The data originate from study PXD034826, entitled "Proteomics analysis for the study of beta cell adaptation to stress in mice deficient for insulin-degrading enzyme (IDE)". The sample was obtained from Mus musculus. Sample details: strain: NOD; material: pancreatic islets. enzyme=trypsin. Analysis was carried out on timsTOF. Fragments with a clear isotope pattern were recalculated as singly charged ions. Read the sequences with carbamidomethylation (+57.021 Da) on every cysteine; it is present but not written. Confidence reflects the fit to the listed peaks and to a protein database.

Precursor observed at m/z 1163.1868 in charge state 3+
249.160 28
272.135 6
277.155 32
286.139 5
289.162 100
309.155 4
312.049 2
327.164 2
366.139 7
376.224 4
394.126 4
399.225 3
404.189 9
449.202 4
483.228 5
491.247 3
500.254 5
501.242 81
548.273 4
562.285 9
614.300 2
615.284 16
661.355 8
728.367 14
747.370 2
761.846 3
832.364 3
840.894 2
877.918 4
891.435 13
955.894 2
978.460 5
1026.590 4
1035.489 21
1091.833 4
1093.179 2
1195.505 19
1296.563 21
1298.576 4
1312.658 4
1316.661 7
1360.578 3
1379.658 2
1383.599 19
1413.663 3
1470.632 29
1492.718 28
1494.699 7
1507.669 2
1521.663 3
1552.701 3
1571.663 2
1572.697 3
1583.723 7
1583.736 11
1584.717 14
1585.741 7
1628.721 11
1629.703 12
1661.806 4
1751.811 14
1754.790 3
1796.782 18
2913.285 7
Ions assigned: 289.162: y2 +NR; 500.254: y4 +PN; 614.300: y5 +N; 277.155: b2 +IY; 376.224: b3 +V; 491.247: b4 +D; 562.285: b5 +A; 661.355: b6 +V; 272.135: y2-NH3; 483.228: y4-NH3; 1583.736: b15-NH3; 891.435: b17-H2O++; 249.160: a2; 286.139: int(VDA); 399.225: int(DAVI); 449.202: int(YVDA)
Best hit: IYVDAVINHMCGVGAQAGQSSTCGSYFNPNNR
Confidence: probable
Share of listed intensity explained: 35%; Cleavages seen: 8 of 31; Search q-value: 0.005; Protein match: Alpha-amylase 1 (Amy1, P00687); Species: Mus musculus; Precursor neutral mass: 3486.539 Da; Order taken from the database: I1-Y2, I7-F27, P29-N30, N31-R32